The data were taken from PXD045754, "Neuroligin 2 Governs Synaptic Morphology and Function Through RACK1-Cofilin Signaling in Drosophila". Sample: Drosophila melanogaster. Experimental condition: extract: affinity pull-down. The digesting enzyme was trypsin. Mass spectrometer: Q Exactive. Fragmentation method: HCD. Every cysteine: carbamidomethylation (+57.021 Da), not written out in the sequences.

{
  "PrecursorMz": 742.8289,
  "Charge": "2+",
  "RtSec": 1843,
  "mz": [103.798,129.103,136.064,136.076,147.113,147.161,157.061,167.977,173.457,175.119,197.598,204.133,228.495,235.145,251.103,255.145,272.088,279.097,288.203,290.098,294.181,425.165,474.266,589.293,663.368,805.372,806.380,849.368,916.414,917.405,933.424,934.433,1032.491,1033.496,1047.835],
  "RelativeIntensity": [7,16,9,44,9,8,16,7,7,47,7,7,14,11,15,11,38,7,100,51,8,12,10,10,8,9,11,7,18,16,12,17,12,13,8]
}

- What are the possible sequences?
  {"SSDYVQSEDADIR": 0.99}

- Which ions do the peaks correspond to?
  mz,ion
136.076,imm Y
157.061,b(2)-18
175.119,y(1)
251.103,int DY-28
272.088,b(3)-18
279.097,int DY
288.203,y(2)
290.098,b(3)
474.266,y(4)
589.293,y(5)
805.372,y(7)
933.424,y(8)
1032.491,y(9)
1033.496,y(9) M+1

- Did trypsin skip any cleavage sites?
  Count: 0.

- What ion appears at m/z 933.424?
  At m/z 933.424 the ion is y(8), which denotes the last 8 residues (QSEDADIR), charge 1+.

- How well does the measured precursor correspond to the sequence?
  Calculated m/z: 742.8286; error: +0.4 ppm.